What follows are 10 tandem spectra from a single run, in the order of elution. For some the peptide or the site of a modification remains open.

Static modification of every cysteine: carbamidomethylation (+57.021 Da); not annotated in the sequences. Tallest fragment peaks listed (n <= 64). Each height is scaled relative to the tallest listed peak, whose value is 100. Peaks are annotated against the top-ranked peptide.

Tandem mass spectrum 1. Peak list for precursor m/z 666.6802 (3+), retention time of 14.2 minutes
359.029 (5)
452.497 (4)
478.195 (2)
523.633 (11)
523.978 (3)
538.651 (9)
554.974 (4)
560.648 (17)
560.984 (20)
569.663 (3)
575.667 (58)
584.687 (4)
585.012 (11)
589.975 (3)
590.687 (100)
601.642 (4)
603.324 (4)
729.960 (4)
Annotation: none made
Peptide: no confident match

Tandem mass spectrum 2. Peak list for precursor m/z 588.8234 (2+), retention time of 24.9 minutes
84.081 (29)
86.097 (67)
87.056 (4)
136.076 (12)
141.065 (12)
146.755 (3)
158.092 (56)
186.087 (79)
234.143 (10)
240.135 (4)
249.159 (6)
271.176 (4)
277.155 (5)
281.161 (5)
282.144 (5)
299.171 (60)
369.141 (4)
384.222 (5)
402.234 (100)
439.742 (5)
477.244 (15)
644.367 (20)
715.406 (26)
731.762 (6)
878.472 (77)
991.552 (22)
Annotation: 878.472 (y7), 439.742 (y7++), 991.552 (y8 +I), 186.087 (b2 +GQ), 299.171 (b3 +I), 281.161 (b3-H2O), 282.144 (b3-NH3), 158.092 (a2), 271.176 (a3), 84.081 (imm(K-NH3)), 86.097 (imm(L/I))
Peptide: GQILRM[Oxidation]VTDK (speculative, 25%)

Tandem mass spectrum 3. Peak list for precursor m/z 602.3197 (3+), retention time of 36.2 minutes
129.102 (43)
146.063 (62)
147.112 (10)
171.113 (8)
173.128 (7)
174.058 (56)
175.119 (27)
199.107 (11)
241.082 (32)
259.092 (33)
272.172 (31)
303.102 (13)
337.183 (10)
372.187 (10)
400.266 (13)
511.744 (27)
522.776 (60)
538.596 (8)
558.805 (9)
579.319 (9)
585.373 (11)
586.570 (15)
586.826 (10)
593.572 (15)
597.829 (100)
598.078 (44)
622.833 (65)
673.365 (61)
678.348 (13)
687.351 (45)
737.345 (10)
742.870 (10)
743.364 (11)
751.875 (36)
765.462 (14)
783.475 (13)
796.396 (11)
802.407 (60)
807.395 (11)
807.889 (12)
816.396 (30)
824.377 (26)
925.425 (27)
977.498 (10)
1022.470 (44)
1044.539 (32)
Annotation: 147.112 (y1 +K), 737.345 (y6), 824.377 (y7 +S), 925.425 (y8 +T), 1022.470 (y9 +P), 511.744 (y9++), 585.373 (b4), 783.475 (b6 +PT), 129.102 (y1-H2O), 765.462 (b6-H2O)
Peptide: K[GG]IKTPTPTSFDEAQK (fair, 70%) or KIK[GG]TPTPTSFDEAQK (speculative, 20%)
Too few site-determining ions to place the modification firmly.
Protein: Regulator of G-protein signaling 1 (Rgs1, Q9JL25)

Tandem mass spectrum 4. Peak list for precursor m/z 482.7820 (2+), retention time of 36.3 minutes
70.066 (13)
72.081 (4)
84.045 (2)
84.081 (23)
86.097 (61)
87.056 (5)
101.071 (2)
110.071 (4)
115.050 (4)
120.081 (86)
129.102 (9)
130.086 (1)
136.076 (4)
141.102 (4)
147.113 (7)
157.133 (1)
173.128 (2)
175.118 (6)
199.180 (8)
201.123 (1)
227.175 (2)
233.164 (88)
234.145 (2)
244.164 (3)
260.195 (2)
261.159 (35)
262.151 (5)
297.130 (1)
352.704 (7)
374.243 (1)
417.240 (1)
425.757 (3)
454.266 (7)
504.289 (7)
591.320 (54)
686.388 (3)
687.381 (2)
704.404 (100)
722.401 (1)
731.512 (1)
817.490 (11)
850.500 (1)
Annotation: 175.118 (y1 +R), 262.151 (y2 +S), 504.289 (y3 +K[GG]), 591.320 (y4 +S), 704.404 (y5 +L), 352.704 (y5++), 817.490 (y6 +L), 261.159 (b2 +FL), 374.243 (b3 +L), 687.381 (y5-NH3), 686.388 (b5-NH3), 233.164 (a2), 173.128 (int(LS-CO)), 199.180 (int(LL-CO)), 201.123 (int(LS)), 227.175 (int(LL)), 86.097 (imm(L/I)), 120.081 (imm(F))
Peptide: FLLSK[GG]SR (good, 95%)
Molecular formula: C43H73N13O12 | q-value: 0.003 | Protein: Solute carrier family 2, facilitated glucose transporter member 6 (Slc2a6, Q3UDF0) | Order not shown by the fragments: none

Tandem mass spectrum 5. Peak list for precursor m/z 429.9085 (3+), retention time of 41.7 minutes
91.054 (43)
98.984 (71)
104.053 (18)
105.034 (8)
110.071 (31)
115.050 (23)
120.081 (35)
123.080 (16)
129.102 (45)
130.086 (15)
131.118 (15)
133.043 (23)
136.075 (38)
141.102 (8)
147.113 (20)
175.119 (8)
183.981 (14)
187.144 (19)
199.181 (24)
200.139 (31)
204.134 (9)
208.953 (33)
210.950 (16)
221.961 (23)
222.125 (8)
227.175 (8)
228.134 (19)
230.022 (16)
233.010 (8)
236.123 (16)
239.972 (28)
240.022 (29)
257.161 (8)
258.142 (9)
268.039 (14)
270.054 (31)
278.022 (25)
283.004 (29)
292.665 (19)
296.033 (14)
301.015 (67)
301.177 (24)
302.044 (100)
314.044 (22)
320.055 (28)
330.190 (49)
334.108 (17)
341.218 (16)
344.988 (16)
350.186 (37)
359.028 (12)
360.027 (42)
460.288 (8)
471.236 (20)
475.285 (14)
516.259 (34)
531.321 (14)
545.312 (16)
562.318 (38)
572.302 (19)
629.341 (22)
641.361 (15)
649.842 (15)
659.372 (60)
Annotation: 147.113 (y1 +K), 475.285 (y4 +SLQ), 562.318 (y5 +S), 659.372 (y6 +P), 330.190 (y6++), 516.259 (b3 +CK[GG]L), 629.341 (b4 +L), 129.102 (y1-H2O), 130.086 (y1-NH3), 257.161 (y2-H2O), 258.142 (y2-NH3), 641.361 (y6-H2O), 133.043 (a1)
Peptide: CK[GG]LLPSSLQK (good, 85%)
Molecular formula: C55H98N16O17S | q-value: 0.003 | Protein: Solute carrier family 15 member 3 (Slc15a3, Q8BPX9) | Order not shown by the fragments: C1-L3, S7-Q9

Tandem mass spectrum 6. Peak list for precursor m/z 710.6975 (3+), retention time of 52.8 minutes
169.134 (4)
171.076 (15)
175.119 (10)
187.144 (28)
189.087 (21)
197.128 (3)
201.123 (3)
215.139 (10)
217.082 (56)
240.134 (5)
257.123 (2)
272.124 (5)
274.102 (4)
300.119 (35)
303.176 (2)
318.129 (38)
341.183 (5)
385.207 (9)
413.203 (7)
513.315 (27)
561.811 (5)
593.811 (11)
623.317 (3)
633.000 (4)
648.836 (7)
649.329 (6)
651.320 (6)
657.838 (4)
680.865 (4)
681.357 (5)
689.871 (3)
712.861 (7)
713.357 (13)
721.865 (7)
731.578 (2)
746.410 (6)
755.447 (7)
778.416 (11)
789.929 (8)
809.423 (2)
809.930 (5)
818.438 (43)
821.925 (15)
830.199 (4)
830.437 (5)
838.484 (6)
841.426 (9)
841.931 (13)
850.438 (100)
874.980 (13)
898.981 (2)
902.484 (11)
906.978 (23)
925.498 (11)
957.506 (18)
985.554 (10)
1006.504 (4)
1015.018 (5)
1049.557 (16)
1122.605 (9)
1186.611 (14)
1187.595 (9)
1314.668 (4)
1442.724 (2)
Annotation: none made
Peptide: no peptide assigned

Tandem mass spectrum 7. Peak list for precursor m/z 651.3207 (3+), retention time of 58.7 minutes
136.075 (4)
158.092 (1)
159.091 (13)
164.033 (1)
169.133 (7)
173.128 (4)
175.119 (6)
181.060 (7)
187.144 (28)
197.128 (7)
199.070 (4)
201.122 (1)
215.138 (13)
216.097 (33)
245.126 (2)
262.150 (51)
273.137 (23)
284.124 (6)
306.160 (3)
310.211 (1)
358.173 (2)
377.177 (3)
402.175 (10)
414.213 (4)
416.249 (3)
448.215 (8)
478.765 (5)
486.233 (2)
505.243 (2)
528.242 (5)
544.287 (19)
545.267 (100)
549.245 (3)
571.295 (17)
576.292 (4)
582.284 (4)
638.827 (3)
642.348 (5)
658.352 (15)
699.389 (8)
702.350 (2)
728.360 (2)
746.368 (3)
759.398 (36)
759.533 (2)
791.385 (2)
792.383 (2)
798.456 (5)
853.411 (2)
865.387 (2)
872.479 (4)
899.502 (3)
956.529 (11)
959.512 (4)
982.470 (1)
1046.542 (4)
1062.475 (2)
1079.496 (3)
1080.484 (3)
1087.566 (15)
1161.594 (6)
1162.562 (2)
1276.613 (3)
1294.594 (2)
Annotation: none made
Peptide: no confident match

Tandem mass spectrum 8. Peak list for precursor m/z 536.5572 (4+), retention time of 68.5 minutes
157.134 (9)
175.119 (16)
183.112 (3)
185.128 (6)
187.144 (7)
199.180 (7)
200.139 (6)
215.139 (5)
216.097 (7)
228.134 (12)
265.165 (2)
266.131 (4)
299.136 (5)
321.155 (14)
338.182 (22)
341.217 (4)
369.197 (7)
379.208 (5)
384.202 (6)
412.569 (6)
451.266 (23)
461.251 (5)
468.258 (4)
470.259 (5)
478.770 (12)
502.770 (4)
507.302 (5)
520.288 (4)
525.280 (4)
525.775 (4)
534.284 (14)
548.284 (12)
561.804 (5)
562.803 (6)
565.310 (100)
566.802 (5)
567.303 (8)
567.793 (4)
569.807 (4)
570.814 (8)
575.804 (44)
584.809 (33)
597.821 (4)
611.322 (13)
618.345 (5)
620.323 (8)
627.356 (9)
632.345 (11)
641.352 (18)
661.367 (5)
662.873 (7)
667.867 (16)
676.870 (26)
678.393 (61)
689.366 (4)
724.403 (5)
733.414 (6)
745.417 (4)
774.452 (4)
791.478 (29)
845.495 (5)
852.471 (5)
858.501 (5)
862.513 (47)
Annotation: none made
Peptide: no confident match

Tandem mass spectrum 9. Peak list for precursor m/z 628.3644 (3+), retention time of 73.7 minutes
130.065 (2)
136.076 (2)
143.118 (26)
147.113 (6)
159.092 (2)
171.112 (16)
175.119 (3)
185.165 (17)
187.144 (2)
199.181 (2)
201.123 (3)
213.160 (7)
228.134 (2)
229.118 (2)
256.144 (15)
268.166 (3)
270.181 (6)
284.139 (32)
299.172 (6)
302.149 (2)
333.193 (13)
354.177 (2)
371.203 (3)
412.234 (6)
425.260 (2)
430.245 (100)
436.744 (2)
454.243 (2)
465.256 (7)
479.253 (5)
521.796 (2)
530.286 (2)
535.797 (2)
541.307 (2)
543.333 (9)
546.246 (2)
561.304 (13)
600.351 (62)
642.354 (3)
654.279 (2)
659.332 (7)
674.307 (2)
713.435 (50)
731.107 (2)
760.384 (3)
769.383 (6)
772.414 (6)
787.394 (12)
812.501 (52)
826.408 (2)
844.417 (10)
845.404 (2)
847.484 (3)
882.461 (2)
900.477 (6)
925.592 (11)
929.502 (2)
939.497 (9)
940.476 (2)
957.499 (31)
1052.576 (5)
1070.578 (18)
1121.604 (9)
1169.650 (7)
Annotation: none made
Peptide: unidentified

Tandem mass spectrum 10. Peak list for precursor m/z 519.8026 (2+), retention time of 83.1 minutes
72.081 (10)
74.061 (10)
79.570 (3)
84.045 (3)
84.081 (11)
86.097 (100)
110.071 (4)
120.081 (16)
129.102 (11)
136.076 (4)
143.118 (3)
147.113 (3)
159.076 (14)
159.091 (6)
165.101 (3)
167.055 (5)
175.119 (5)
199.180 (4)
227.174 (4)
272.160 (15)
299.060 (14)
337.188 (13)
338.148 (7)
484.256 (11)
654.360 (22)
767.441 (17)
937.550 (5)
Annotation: none made
Peptide: no confident match

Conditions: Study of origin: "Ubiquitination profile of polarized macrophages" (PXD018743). The sample originates from Mus musculus. Urea lysis, DTT reduction, iodoacetamide alkylation, trypsin digestion, C18 desalting, K-ε-GG antibody enrichment (PTMScan); nanoLC on 30 cm C18 column, Q Exactive Plus data-dependent top 10, positive mode. The sample: material: macrophages; treatment: interleukin-4; extract: K-ε-GG ubiquitin remnant peptide enrichment. Cleaved with trypsin. The experiment used HCD for fragmentation.